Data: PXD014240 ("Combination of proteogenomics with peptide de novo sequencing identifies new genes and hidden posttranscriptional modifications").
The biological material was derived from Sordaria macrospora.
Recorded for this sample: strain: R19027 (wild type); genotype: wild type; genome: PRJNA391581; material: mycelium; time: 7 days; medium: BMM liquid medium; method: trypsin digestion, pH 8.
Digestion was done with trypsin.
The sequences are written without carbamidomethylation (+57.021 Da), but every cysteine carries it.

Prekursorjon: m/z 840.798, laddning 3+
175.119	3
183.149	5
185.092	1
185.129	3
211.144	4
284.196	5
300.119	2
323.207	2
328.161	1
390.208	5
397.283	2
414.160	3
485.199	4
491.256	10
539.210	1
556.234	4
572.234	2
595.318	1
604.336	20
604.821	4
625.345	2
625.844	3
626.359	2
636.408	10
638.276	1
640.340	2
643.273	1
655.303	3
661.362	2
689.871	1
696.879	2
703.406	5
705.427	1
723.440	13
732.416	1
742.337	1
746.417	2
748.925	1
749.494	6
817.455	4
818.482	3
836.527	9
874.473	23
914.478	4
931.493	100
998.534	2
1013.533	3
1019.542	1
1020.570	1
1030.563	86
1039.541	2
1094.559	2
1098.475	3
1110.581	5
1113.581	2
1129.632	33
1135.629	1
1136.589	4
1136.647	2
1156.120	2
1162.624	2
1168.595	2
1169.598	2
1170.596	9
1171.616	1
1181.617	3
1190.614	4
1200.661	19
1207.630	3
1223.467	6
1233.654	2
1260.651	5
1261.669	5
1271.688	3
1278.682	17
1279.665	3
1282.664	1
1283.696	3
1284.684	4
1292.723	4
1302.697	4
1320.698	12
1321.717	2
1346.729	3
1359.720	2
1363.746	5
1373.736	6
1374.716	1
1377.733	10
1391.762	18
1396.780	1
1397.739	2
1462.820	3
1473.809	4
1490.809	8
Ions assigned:
175.119	y1 +R
390.208	y3 +SQ
491.256	y4 +T
604.336	y5 +L
703.406	y6 +V
817.455	y7 +N
874.473	y8 +G
931.493	y9 +G
1030.563	y10 +V
1129.632	y11 +V
1200.661	y12 +A
1271.688	y13 +A
211.144	b2 +IP
636.408	b6
749.494	b7 +L
836.527	b8 +S
1135.629	b11 +PSD
625.345	b12++ +N
1320.698	b13 +A
1391.762	b14 +A
1490.809	b15 +V
914.478	y9-NH3
1013.533	y10-NH3
1302.697	b13-H2O
1373.736	b14-H2O
1374.716	b14-NH3
1473.809	b15-NH3
183.149	a2
1292.723	a13
1363.746	a14
1462.820	a15
185.092	SP internal
300.119	PSD internal
323.207	PPK internal
328.161	VGGN internal
414.160	PSDN internal
485.199	PSDNA internal
556.234	PSDNAA internal
Suggested sequence: IPPKSLLSPSDNAAVVGGNVLTSQR
Reliability: 99%
Modifications: none | Monoisotopic mass: 2519.3708 Da | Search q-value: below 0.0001 | From protein: 5-oxoprolinase (SMACR_03136, A0A8S8ZXX1) | Protein's organism: Sordaria macrospora | Neutral mass: 2519.372 Da | Residues the ladder does not order: I1-P2, P3-L6, P9-D11, S23-Q24